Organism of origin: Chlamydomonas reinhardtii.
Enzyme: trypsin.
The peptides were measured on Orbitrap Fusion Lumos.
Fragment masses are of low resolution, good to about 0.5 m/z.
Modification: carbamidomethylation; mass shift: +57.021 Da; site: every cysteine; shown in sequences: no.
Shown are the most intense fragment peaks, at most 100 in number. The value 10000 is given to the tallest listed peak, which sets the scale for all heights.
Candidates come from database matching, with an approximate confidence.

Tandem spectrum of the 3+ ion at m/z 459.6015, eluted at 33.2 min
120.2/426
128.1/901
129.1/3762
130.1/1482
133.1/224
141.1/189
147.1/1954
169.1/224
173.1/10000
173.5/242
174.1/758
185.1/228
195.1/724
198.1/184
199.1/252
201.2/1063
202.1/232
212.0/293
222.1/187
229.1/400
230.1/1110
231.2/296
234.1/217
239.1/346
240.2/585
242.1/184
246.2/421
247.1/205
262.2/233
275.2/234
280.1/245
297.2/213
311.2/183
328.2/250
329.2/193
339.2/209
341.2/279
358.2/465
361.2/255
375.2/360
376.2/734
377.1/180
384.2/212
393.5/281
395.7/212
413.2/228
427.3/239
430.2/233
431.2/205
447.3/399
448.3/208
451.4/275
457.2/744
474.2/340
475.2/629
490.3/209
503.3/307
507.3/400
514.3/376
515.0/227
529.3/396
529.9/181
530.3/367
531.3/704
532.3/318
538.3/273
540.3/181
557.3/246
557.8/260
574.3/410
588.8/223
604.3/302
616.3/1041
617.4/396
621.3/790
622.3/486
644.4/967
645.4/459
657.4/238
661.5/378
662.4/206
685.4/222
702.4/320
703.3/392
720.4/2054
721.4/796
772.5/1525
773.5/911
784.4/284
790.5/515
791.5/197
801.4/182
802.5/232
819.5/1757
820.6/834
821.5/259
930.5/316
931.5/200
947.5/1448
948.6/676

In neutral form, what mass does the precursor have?
The neutral mass is 1375.783 Da, from (m/z − 1.00728) × 3.

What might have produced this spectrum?
SITQKVVNNFVK
Confidence: 99%
Not ruled out: -

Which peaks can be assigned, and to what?
y1-H2O (129.1), y1 (147.1), a2 (173.1), b2 (201.2), y2 (246.2), b4-NH3 (413.2), b4 (430.2), y4 (507.3), y9(2+) (538.3), y10(2+) (588.8), b11(2+) (616.3), y5 (621.3), b6 (657.4), y6 (720.4), y6 isotope (721.4), y7 (819.5), y7 isotope (820.6), y8 (947.5), y8 isotope (948.6)

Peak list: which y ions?
y1, y2, y4, y5, y6, y7, y8, y9 and y10.

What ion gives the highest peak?
That's a2 at m/z 173.1, in other words the first 2 residues (SI), charge 1+, minus CO.

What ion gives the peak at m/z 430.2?
The signal at m/z 430.2 is annotated b4: the first 4 residues (SITQ), charge 1+.

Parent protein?
Small ribosomal subunit protein uS3c (rps3, Q08365), residues 454 to 465.